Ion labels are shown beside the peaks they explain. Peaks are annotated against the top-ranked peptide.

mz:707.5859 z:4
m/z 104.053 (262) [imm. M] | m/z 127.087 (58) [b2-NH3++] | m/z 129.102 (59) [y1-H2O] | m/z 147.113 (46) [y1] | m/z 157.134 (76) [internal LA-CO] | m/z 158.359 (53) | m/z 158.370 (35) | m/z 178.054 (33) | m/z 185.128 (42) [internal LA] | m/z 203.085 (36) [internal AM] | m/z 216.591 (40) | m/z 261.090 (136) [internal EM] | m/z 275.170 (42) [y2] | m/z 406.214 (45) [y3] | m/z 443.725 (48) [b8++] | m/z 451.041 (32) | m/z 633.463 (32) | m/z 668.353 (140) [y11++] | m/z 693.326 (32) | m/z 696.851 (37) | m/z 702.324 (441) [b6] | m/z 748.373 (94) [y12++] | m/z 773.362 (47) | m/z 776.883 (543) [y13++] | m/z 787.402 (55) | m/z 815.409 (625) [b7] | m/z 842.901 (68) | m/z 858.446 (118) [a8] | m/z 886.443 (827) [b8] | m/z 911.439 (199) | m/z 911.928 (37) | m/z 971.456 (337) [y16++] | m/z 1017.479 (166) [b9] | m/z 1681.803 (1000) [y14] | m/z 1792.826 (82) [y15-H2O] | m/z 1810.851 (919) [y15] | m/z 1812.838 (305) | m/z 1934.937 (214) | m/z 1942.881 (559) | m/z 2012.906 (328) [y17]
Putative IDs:
  IRDEMGLAMEEGC[Carbamidomethyl]GIYRTPELMQK | 0.90
Mods: carbamidomethylation on C13
Formula: C118H195N33O39S4
Calculated monoisotopic mass: 2826.3173 Da
Error: -1.0 ppm
Backbone bonds with an ion: 11 of 23
Source protein: Fumarate reductase flavoprotein subunit (frdA, P00363)
Species: Escherichia coli
Neutral mass: 2826.314 Da

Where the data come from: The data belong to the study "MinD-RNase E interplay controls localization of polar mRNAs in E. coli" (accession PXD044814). Species: Escherichia coli. Minicells purified and lysed; anti-GFP pull-down of MS2-GFP-bound mRNA-protein complexes; on-bead trypsin digestion, C18 stage tips; nano-UPLC (Easy-nLC1000) 240-min gradient on Q Exactive Plus, HCD; MaxQuant/Perseus analysis. Conditions of this sample: strain: chi1488 (minicell-producing); material: minicells (cell poles); extract: anti-GFP pull-down of MS2-GFP-bound RNA, on-bead tryptic digest. The digest was prepared with trypsin. Measured on Q Exactive Plus. Fragments with a clear isotope pattern were recalculated as singly charged ions.